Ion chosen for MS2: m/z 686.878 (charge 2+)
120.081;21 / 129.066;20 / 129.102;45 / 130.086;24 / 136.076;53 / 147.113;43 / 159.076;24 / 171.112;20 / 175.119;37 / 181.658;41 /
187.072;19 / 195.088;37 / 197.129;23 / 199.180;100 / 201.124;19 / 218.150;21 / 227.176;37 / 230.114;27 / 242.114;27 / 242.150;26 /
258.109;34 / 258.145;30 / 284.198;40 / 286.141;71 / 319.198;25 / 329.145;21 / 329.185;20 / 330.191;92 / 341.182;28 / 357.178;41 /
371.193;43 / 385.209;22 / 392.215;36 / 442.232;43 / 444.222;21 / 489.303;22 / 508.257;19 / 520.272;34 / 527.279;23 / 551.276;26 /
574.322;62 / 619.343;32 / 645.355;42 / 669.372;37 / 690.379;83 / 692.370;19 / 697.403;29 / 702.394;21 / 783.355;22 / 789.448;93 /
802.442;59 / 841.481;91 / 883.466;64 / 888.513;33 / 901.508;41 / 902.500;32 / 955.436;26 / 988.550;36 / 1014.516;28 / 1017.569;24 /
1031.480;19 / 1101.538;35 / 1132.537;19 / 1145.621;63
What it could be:
- ADVVFPVAPTTQK [very strong]
Theoretical neutral mass: 1371.7398 Da
Matched intensity: 24%
From protein: NADH-quinone oxidoreductase subunit G (nuoG, P9WIV9)
Location: 609-621
Species: Mycobacterium tuberculosis
Neutral mass: 1371.741 Da
Residues whose order the peaks leave open: A1-D2, P6-V7, P9-Q12
Assignments: y1 at 147.113; y5 at 574.322; y6 at 645.355; y8 at 841.481; y9 at 988.550; b2 at 187.072; b3 at 286.141; b4 at 385.209; y1-H2O at 129.102; y1-NH3 at 130.086; a2 at 159.076; a3 at 258.145; internal-APTT at 371.193; immonium F at 120.081
Likely co-fragmented peptide: LLGAEVVAVQTGSK [z=2] - b2 at 227.176; b3 at 284.198; y4 at 392.215; y5 at 520.272; y6 at 619.343; y7 at 690.379; y8 at 789.448; y9 at 888.513; y12 at 1145.621

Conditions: The sample analysed here came from Mycobacterium tuberculosis H37Rv. Cleavage enzyme: trypsin. MS used: Orbitrap Eclipse.